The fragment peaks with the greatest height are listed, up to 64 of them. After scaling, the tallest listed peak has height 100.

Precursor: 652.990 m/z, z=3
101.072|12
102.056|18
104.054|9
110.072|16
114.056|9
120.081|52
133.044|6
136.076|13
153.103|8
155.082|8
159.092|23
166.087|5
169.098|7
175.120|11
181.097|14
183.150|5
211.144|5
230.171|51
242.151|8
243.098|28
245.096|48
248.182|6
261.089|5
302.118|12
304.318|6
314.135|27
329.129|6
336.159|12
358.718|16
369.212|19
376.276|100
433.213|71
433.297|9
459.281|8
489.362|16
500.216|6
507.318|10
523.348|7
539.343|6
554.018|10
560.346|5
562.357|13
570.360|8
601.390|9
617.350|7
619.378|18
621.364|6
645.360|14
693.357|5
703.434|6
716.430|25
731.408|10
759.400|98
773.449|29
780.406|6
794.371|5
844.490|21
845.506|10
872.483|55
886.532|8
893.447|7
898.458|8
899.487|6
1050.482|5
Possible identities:
* [Acetyl]-AEAWQDC[Carbamidomethyl]PALGPGWK[TMT6plex] [near certain]
Modifications: acetylation on the N-terminus, carbamidomethylation on C7 and a TMT 6/10/11-plex tag on K15
Calculated mass: 1955.9403 Da
Intensity explained: 37%
Bond coverage: 10 of 14
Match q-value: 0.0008
Neutral mass: 1955.948 Da
Ion assignments: 376.276: y1; 230.171: tag ion; 773.449: y5; 243.098: b2; 314.135: b3; 716.430: y4; 159.092: imm W; 619.378: y3; 102.056: imm E; 358.718: y4++; 562.357: y2; 101.072: imm Q; 114.056: b1; 242.151: int. ALG; 886.532: y6; 133.044: imm C(cam); 500.216: b4; 329.129: int. C[Carbamidomethyl]PA

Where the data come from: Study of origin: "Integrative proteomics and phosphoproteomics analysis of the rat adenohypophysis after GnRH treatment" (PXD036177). Species: Rattus norvegicus. Recorded for this sample: material: adenohypophysis; multiplexed conditions: negative control and GnRH (gonadorelin) treated. The protease here was trypsin. Precursors were fragmented using HCD; instrument: Q Exactive HF.